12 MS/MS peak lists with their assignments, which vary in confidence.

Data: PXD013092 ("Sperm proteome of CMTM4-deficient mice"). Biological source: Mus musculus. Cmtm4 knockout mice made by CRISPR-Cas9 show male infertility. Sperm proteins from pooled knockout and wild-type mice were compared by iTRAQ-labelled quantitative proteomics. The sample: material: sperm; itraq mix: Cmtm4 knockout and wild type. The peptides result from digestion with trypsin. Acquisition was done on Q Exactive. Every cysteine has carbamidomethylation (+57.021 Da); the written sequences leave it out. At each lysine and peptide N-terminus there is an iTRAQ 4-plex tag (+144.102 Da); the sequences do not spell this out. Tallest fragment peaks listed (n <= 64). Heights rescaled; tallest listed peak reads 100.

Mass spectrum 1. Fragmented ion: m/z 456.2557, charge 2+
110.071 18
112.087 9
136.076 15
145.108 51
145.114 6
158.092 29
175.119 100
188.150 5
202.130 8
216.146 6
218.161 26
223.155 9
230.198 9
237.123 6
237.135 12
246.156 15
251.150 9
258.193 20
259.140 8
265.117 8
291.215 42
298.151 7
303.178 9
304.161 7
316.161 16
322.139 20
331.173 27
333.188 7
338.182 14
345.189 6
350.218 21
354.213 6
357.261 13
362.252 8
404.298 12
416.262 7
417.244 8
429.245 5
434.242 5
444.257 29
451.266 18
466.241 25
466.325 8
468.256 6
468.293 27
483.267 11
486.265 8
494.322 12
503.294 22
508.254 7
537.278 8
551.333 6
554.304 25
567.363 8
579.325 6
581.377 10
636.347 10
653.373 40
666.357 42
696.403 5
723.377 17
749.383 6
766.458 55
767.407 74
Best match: TYGLGTR
ID confidence: highly likely
Explained intensity: 37% | Bonds covered: 6 of 6 | Protein's organism: Mus musculus | Neutral mass: 910.497 Da | Residues the ladder does not order: none
Marked peaks: y1 (175.12), y3 (333.19), y5 (503.29), y6 (666.36), b1 (246.16), b3 (466.24), b4 (579.33), b5 (636.35), y1-NH3 (158.09), y2-NH3 (259.14), y3-NH3 (316.16), y4-NH3 (429.25), y5-NH3 (486.27), a1 (218.16), a4 (551.33), R-NH3 immonium (112.09), Y immonium (136.08), intact tag (145.11)

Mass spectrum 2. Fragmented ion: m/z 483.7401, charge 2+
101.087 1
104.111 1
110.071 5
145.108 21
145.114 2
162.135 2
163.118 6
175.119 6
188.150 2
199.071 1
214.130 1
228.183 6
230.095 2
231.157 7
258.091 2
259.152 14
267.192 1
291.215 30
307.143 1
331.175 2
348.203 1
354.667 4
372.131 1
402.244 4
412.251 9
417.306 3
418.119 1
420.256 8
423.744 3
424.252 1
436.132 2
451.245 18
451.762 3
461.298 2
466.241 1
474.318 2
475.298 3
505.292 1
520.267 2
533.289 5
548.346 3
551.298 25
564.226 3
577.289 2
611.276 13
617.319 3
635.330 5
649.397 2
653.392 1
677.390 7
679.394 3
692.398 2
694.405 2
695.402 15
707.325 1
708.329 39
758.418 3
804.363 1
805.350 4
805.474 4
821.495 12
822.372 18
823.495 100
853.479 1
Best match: none found
Neutral mass: 965.466 Da

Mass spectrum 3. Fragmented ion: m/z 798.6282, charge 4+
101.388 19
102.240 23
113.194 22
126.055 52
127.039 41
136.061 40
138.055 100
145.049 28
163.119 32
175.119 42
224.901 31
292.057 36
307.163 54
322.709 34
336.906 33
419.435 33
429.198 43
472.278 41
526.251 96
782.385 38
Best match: unknown
Neutral mass: 3190.484 Da

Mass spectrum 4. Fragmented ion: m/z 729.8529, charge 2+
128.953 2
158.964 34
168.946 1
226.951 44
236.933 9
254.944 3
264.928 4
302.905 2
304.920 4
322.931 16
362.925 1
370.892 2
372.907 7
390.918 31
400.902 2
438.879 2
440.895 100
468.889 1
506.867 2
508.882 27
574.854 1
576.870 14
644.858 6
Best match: no reliable match
Neutral mass: 1457.691 Da

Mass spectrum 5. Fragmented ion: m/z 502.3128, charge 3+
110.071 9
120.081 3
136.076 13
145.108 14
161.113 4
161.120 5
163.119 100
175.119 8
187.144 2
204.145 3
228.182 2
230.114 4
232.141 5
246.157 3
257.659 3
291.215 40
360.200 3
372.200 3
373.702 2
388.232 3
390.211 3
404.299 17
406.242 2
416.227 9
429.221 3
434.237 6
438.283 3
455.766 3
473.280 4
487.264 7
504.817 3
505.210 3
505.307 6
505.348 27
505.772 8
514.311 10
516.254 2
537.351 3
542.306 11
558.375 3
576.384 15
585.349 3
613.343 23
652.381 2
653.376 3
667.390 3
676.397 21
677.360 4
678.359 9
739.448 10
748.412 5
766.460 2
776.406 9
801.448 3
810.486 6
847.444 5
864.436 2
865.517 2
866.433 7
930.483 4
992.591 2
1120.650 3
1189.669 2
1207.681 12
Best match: unassigned
Neutral mass: 1503.917 Da

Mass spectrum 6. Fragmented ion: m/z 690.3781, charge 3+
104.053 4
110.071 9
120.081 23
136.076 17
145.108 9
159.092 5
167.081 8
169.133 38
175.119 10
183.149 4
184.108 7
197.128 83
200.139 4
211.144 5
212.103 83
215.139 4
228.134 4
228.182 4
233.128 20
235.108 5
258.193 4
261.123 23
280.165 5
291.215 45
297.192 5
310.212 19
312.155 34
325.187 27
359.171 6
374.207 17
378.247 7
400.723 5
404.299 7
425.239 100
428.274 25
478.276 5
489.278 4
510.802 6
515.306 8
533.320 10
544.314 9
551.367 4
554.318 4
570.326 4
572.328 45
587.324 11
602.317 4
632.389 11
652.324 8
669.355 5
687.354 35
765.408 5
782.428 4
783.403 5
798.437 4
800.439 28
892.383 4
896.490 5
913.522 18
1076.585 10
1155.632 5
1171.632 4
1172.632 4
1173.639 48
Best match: unidentified
Neutral mass: 2068.112 Da

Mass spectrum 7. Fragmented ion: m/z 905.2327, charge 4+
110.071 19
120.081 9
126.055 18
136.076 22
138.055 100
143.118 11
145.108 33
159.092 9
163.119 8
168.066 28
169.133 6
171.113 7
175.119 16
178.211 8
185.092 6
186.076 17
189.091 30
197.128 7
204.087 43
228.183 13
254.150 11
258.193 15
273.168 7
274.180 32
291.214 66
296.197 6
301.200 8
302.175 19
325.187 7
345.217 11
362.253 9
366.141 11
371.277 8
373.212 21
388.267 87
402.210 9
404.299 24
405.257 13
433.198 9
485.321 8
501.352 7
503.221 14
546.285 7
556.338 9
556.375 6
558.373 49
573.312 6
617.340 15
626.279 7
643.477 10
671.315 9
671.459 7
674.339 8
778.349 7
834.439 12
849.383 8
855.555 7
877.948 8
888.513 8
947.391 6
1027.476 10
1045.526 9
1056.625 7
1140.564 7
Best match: no confident match
Neutral mass: 3616.902 Da

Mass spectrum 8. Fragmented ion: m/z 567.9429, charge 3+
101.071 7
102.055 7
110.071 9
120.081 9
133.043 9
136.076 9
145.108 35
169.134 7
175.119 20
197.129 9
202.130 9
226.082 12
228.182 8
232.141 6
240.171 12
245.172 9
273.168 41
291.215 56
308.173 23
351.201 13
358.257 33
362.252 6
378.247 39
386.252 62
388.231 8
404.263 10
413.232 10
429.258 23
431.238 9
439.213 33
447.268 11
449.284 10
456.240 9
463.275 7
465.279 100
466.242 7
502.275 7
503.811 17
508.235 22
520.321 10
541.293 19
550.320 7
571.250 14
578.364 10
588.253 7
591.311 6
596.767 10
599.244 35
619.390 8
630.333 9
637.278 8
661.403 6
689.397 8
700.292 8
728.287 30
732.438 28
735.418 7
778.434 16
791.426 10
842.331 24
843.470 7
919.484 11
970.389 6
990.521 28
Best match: no reliable match
Neutral mass: 1700.807 Da

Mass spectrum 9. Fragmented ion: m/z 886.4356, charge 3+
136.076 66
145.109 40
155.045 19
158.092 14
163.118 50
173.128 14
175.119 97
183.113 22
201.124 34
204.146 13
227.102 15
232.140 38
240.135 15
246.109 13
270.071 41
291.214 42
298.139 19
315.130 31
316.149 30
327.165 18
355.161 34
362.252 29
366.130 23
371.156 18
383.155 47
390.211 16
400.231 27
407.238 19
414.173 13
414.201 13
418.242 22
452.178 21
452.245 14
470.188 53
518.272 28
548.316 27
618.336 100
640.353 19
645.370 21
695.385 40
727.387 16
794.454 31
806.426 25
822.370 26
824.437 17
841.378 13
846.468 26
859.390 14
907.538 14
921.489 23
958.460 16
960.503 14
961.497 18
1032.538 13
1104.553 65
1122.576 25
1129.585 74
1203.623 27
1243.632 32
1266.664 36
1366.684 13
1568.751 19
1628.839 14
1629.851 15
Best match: no peptide assigned
Neutral mass: 2656.285 Da

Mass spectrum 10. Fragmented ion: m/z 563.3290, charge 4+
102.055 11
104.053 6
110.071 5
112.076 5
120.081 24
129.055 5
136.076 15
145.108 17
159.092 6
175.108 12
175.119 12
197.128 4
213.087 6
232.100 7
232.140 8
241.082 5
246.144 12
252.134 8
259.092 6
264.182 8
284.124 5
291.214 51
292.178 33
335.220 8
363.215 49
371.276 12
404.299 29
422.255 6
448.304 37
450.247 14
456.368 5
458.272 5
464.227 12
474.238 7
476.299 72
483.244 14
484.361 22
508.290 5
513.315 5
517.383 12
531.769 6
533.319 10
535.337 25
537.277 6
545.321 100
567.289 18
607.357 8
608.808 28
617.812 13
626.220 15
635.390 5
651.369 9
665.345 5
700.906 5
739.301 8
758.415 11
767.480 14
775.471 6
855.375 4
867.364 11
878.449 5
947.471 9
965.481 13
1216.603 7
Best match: unknown
Neutral mass: 2249.287 Da

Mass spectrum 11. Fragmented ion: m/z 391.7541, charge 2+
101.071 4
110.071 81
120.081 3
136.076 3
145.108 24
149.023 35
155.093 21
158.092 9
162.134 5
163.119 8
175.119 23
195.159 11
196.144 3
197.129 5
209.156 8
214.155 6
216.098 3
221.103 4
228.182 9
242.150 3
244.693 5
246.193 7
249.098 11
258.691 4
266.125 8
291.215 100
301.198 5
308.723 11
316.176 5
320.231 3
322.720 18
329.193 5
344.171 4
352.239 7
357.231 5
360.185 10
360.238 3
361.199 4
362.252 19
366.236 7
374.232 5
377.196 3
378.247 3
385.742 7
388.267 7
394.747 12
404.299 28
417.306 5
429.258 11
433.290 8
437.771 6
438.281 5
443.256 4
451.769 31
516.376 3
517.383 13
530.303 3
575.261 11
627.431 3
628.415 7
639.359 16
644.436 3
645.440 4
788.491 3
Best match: unidentified
Neutral mass: 781.494 Da

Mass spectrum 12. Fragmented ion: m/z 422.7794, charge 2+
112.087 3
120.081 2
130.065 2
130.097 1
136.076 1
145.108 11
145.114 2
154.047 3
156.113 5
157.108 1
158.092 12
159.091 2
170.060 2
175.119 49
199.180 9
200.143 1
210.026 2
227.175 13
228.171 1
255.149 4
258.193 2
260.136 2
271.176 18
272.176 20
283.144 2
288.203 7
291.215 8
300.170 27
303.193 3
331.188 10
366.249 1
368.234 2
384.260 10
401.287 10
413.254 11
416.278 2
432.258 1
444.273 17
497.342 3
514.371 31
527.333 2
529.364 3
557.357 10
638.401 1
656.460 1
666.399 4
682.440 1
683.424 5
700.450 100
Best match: no confident match
Neutral mass: 843.544 Da